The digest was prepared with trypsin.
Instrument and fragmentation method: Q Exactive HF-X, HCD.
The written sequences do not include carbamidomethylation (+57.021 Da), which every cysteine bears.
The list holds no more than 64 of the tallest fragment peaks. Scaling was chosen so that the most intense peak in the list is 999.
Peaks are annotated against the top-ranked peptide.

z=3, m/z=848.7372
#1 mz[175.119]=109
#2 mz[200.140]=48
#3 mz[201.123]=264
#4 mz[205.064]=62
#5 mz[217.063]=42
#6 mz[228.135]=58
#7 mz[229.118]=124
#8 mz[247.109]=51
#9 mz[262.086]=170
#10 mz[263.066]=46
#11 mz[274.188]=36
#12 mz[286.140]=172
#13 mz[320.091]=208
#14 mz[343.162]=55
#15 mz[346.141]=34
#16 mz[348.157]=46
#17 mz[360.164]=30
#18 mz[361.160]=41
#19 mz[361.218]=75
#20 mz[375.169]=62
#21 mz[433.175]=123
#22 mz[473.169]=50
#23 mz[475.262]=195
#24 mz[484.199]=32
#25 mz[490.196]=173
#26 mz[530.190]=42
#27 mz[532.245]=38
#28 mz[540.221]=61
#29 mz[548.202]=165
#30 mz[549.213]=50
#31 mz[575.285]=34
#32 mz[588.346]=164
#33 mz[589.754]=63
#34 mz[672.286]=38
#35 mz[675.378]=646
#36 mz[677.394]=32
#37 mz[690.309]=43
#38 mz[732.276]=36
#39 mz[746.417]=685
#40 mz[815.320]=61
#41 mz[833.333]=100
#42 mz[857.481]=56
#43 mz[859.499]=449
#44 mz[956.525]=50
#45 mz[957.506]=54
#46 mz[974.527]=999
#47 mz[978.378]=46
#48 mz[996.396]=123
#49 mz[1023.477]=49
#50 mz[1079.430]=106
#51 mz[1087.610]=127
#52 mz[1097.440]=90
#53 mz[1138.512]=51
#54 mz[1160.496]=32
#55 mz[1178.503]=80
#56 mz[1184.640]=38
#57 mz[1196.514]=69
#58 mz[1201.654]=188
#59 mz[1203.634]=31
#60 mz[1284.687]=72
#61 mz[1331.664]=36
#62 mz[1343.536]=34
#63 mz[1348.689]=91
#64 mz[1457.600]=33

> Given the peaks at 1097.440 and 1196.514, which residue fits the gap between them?
A gap of 99.074 fits valine (V), residue mass 99.068.

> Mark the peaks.
175.12  y1 +R
274.19  y2 +V
361.22  y3 +S
475.26  y4 +N
588.35  y5 +L
675.38  y6 +S
746.42  y7 +A
859.50  y8 +L
974.53  y9 +D
1087.61  y10 +L
1201.65  y11 +N
1348.69  y12 +M[Oxidation]
229.12  b2 +DL
286.14  b3 +G
433.18  b4 +M[Oxidation]
548.20  b5 +D
833.33  b8 +PST
996.40  b9 +Y
1097.44  b10 +T
1196.51  b11 +V
1457.60  b13 +M[Oxidation]N
957.51  y9-NH3
1284.69  y12-CH4SO
1331.66  y12-NH3
530.19  b5-H2O
815.32  b8-H2O
978.38  b9-H2O
1079.43  b10-H2O
1178.50  b11-H2O
201.12  a2
200.14  int. NL-CO
205.06  int. GM[Oxidation]
228.14  int. NL
247.11  int. VM[Oxidation]
262.09  int. M[Oxidation]N
320.09  int. GM[Oxidation]D
343.16  int. NLD
348.16  int. TVM[Oxidation]
375.17  int. M[Oxidation]NL
490.20  int. M[Oxidation]NLD

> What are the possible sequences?
DLGM[Oxidation]DPSTYTVM[Oxidation]NLDLASLNSVR
Match confidence: high